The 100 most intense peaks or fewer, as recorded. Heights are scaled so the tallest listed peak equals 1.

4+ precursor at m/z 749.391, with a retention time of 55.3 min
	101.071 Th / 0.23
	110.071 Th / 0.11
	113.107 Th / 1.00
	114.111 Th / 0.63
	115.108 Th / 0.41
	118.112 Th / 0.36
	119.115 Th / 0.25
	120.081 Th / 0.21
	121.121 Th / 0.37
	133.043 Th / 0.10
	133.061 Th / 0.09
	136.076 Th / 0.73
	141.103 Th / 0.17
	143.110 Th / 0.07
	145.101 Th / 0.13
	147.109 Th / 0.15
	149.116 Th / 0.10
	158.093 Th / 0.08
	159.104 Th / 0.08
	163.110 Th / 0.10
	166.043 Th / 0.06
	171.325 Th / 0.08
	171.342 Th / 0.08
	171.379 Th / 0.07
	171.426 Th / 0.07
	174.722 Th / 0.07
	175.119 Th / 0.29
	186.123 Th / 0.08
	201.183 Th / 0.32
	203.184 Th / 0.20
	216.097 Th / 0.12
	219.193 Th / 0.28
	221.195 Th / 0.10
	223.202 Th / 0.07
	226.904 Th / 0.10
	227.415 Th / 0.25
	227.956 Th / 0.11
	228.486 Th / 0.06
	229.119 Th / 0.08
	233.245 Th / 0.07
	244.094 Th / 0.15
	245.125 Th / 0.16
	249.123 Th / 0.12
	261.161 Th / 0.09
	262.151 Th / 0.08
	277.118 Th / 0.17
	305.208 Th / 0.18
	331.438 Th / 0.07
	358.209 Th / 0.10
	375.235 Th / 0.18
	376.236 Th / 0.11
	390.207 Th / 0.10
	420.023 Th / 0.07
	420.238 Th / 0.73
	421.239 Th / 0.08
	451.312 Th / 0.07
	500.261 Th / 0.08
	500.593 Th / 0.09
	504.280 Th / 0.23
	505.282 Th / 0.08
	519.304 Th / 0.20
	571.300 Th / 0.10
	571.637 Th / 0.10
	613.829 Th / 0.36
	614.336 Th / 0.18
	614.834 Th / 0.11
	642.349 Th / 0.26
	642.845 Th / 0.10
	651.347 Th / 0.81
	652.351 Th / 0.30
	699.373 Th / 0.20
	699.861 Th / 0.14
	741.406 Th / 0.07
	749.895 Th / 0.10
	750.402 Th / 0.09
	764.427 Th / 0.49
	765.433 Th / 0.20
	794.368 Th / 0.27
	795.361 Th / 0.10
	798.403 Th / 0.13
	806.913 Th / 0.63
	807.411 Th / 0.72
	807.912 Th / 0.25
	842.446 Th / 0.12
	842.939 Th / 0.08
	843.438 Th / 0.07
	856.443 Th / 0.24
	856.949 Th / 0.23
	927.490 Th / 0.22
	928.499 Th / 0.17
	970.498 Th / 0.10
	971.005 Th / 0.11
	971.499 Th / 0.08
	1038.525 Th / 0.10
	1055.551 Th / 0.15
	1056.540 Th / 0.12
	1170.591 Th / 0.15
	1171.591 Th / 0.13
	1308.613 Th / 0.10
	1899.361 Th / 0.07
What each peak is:
* 113.107 = tag reporter
* 651.347 = y5
* 420.238 = b1
* 136.076 = immonium Y
* 807.411 = b9++ isotope
* 806.913 = b9++
* 114.111 = tag reporter
* 764.427 = y6
* 115.108 = tag reporter
* 121.121 = tag reporter
* 118.112 = tag reporter
* 613.829 = b5++
* 652.351 = y5 isotope
* 175.119 = y1
* 794.368 = b4
* 642.349 = b6++
* 807.912 = b9++ 2nd isotope
* 119.115 = tag reporter
* 856.443 = b10++
* 504.280 = y4
* 101.071 = immonium Q
* 856.949 = b10++ isotope
* 927.490 = y7
* 765.433 = y6 isotope
* 699.373 = b7++
* 519.304 = b2
* 375.235 = y3
* 277.118 = int FE
* 928.499 = y7 isotope
* 245.125 = y2-NH3
* 1055.551 = y8
* 244.094 = int DQ
* 1170.591 = y9
* 798.403 = b9-NH3++
* 1171.591 = y9 isotope
* 216.097 = int NT
* 249.123 = int FE-CO
* 971.005 = b12++ isotope
* 642.845 = b6++ isotope
* 1038.525 = y8-NH3
* 970.498 = b12++
* 133.043 = immonium C(cam)
* 358.209 = y3-NH3
* 261.161 = int IF
* 421.239 = b1 isotope
* 158.093 = y1-NH3
* 262.151 = y2
* 505.282 = y4 isotope
* 229.119 = int LD
* 971.499 = b12++ 2nd isotope
Proposed peptide: [iTRAQ8plex]-DVC[Carbamidomethyl]DK[iTRAQ8plex]GNTNVLDQYIFELSR [0.99]
Mods: an iTRAQ 8-plex tag on the N-terminus, carbamidomethylation on C3 and an iTRAQ 8-plex tag on K5 | Chemical formula: C116[13C]14H208N34[15N]2O42S | Backbone bonds with an ion: 17 of 19 | Protein match: Vitamin D-binding protein (GC, A0A8C2RP84) | Position in protein: 355-374 | Organism: Capra hircus | Measured neutral mass: 2993.535 Da

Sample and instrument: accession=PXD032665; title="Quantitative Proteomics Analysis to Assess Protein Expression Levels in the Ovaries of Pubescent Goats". The origin of the sample is Capra hircus. Sample details: strain: Anhui white goat; material: ovary; itraq mix: prepubertal and pubertal ovaries. For digestion, trypsin was used. The experiment used Q Exactive HF as its mass spectrometer.